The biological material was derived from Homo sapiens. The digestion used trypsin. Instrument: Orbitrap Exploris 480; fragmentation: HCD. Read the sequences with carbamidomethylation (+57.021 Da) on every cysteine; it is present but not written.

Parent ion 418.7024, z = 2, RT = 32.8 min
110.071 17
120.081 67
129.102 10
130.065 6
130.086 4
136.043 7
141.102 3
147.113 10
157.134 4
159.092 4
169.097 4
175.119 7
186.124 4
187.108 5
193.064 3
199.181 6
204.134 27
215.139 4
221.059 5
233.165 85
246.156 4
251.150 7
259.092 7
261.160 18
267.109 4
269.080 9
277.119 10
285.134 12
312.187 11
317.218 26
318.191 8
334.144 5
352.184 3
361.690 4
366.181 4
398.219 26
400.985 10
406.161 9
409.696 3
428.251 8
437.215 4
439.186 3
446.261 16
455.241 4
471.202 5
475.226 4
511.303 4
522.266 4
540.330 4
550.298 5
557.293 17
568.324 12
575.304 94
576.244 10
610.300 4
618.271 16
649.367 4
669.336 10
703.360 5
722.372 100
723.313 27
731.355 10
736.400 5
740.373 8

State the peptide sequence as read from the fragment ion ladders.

Precursor m/z = 418.7024, charge = 2+, neutral mass = 835.390 Da.

The y ions, taken from the C-terminus, build up from water plus a proton (19.018):
y(n) 269.080: +250.062 = an open gap
y(n) 439.186: +170.106 = tentatively A + V, or G + L/I, order unknown
y(n) 576.244: +137.058 = H
y(n) 723.313: +147.069 = F
From the last y ion to the whole peptide (MH+): 113.08 = L/I

Take a proton (1.007) as the start and read the b series from the N-terminus:
b2 261.160: +260.153 = tentatively F + L/I, order unknown
b3 398.219: +137.059 = H
b4 511.303: +113.084 = L/I
b5 568.324: +57.021 = G
b6 731.355: +163.031 = M(+31.99)
From the last b ion up to MH+ less water: 87.03 = S

The match is LFHLGM[Dioxidation]S (calculated mass 835.390 Da). Telling L from I takes more than these masses.

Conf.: very likely
Interpreted peaks:
immonium H	110.071
immonium F	120.081
a2	233.165
b2	261.160
y2	269.080
int LGM[Dioxidation]	334.144
b6^2+	366.181
b3	398.219
precursor-H2O^2+	409.696
y4	439.186
int FHLG	455.241
int HLGM[Dioxidation]	471.202
b4	511.303
a5	540.330
b5	568.324
y5	576.244
a6	703.360
y6	723.313
b6	731.355